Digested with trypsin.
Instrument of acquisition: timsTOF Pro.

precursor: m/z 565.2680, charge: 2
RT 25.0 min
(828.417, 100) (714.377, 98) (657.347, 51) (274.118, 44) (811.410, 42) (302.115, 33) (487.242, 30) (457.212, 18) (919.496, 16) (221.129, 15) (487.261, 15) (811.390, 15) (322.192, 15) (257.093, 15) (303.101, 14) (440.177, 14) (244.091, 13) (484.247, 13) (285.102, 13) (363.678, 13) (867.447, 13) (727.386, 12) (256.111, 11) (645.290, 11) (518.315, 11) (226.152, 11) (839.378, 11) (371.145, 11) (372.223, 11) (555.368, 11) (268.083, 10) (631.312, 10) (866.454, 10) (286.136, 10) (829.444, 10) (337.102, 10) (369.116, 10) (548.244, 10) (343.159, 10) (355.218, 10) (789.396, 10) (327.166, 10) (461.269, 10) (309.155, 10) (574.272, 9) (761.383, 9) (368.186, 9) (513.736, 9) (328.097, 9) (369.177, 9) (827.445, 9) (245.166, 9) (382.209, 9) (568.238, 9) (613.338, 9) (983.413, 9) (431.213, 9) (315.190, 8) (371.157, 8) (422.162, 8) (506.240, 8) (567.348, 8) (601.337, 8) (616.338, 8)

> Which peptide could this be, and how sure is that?
DWNGGIDQPK
ID confidence: near certain, 99%

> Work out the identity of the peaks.
226.15 y2-H2O, 274.12 a2, 286.14 int GID, 302.12 b2, 343.16 int GGID, 372.22 y3, 487.24 y4, 657.35 y6, 714.38 y7, 811.39 y8-NH3, 828.42 y8, 983.41 b9

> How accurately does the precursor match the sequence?
Calculation gives m/z 565.2673, hence an error of +1.3 ppm.